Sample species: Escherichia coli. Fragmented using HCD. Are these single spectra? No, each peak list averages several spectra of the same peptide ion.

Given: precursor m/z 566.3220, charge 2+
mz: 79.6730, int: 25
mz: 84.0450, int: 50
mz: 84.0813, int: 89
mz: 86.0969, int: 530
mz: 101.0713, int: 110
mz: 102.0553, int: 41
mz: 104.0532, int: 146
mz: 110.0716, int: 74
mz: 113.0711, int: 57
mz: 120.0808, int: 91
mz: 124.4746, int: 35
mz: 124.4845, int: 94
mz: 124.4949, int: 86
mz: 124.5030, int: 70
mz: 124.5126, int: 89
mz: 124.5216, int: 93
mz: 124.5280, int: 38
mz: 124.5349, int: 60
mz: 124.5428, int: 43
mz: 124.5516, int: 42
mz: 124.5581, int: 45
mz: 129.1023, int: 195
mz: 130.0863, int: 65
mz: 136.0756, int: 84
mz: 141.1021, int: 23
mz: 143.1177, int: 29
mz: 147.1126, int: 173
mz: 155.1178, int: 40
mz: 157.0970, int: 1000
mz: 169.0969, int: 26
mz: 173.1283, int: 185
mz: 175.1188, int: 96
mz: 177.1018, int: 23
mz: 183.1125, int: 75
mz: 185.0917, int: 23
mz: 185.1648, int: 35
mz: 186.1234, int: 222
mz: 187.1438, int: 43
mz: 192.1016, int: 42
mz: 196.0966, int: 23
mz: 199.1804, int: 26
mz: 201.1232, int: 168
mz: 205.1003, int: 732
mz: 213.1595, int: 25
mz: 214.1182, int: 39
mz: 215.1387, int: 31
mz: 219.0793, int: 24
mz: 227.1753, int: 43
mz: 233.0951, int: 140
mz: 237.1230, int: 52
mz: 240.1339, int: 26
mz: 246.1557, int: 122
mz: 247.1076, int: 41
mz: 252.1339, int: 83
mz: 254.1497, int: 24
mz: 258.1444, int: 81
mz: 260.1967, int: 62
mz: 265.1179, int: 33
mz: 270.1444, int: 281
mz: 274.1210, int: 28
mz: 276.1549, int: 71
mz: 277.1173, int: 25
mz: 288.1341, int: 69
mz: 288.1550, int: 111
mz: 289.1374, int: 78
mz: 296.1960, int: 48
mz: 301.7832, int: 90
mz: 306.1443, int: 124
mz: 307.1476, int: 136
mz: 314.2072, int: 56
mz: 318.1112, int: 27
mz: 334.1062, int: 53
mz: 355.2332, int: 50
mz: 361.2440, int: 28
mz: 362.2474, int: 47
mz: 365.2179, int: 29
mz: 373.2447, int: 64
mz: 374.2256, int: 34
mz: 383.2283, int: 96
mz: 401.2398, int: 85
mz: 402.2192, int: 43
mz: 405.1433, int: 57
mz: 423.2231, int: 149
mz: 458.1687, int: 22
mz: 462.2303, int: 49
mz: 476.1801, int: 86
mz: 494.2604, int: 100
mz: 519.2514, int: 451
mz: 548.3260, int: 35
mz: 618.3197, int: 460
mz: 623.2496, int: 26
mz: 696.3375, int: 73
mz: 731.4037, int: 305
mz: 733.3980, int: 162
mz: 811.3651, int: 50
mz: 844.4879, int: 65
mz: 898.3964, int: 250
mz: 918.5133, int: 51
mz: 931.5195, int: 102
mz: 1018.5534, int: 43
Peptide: LSSLLVGSEAR
Match probability: 0.99
Modifications: none | Molecular formula: C48H86N14O17 | Matched intensity: 34% | Protein: Branched-chain-amino-acid aminotransferase (ilvE, P0AB80) | Order taken from the database: S8-E9
Annotation:
  84.0450 E-H2O immonium
  86.0969 L/I immonium
  102.0553 E immonium
  173.1283 a2
  175.1188 y1
  183.1125 b2-H2O
  201.1232 b2
  246.1557 y2
  270.1444 b3-H2O
  288.1550 b3
  296.1960 int. SLL-H2O
  314.2072 int. SLL
  373.2447 a4
  383.2283 b4-H2O
  401.2398 b4
  462.2303 y4
  519.2514 y5
  618.3197 y6
  731.4037 y7
  844.4879 y8
  931.5195 y9
  1018.5534 y10